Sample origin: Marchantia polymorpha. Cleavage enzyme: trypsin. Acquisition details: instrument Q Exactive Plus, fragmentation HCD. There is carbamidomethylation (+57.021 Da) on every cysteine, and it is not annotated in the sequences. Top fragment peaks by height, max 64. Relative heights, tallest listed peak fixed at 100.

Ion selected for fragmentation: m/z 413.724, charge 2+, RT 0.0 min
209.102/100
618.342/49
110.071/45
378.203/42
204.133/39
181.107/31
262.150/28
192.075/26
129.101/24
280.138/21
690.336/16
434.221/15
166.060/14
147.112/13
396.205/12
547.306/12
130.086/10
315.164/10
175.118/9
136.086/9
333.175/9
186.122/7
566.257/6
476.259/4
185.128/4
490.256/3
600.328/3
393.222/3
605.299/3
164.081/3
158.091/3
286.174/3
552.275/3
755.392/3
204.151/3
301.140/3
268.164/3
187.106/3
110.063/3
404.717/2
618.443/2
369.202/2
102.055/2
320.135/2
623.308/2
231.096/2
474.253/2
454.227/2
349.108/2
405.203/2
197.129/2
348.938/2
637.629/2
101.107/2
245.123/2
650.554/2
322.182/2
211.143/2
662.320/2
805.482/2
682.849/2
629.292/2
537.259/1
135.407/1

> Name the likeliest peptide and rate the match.
- AHALTEGK: high

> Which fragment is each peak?
b2: 209.102
y6: 618.342
immonium H: 110.071
y7^2: 378.203
y2: 204.133
a2: 181.107
y1-H2O: 129.101
b3: 280.138
y4: 434.221
y1: 147.112
y5: 547.306
y1-NH3: 130.086
y3-H2O: 315.164
y3: 333.175
y2-H2O: 186.122
b5-H2O: 476.259
AL internal: 185.128
y6-H2O: 600.328
b4: 393.222
b6-H2O: 605.299
ALT internal: 286.174
ALT-H2O internal: 268.164
y2-NH3: 187.106
precursor-H2O^2: 404.717
y7-H2O^2: 369.202
immonium E: 102.055
b6: 623.308
TE internal: 231.096
immonium K: 101.107
b7-H2O: 662.320